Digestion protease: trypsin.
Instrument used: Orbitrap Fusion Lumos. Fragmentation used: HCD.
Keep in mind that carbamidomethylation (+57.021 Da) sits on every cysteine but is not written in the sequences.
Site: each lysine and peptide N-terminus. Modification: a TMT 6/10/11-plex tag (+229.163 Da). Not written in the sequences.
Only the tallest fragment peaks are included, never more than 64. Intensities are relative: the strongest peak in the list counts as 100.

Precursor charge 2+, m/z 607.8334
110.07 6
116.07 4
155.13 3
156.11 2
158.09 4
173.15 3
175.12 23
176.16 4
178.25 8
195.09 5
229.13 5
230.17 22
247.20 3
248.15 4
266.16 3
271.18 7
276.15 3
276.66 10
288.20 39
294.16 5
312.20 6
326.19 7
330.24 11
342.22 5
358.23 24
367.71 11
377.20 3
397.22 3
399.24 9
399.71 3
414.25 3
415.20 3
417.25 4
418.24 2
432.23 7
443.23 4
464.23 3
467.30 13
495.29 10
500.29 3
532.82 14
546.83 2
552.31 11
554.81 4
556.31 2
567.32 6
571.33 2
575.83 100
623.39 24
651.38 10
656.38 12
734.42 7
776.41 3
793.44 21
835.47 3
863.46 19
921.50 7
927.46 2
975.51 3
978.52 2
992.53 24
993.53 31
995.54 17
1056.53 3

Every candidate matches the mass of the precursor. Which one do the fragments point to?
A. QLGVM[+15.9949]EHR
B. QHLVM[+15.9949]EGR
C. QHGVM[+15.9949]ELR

Answer: C, QHGVM[+15.9949]ELR. Compare the matched b and y ions: 2 for A, 3 for B and 11 for C.

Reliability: 99%
Peak labels:
575.83 → precursor-64(2+)
288.20 → y(2)
358.23 → b(1)
623.39 → a(4)
175.12 → y(1)
230.17 → tag ion
793.44 → y(7)-64
863.46 → b(6)-64
467.30 → a(2)
656.38 → y(6)-64
552.31 → b(3)
330.24 → a(1)
651.38 → b(4)
495.29 → b(2)
399.24 → y(3)-18
734.42 → b(5)-64
326.19 → b(4)(2+)
271.18 → y(2)-17
110.07 → Imm-H
294.16 → int. HGV
158.09 → y(1)-17
417.25 → y(3)
500.29 → y(4)-64
399.71 → b(5)(2+)
464.23 → b(6)(2+)
927.46 → b(6)